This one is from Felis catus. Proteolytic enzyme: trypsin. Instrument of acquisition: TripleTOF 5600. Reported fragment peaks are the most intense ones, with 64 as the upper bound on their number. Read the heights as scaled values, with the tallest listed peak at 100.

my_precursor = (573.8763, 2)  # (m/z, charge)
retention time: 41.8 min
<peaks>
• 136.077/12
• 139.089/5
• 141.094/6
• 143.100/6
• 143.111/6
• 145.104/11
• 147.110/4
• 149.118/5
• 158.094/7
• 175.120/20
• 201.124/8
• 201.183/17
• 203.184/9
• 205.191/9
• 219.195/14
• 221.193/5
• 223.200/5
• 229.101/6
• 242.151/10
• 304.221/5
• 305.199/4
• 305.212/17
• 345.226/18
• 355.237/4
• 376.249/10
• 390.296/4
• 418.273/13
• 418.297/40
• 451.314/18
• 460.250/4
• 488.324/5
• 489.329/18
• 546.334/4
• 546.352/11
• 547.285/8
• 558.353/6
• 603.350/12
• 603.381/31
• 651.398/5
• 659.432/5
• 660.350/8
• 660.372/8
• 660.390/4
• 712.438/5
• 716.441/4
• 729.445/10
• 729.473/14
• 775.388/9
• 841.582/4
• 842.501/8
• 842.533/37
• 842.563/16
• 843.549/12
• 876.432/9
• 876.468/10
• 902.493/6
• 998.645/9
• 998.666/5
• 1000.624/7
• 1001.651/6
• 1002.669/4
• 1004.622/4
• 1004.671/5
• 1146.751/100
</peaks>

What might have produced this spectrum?
(itraq8)-LQILSLR
Confidence: strong, 85%

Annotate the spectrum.
158.09 y1-NH3 | 175.12 y1 | 305.21 whole tag | 355.24 int(QIL) | 390.30 a1 | 418.30 b1 | 488.32 y4 | 546.35 b2 | 659.43 b3 | 712.44 y6-NH3 | 729.47 y6 | 842.53 b5-NH3 | 1146.75 prec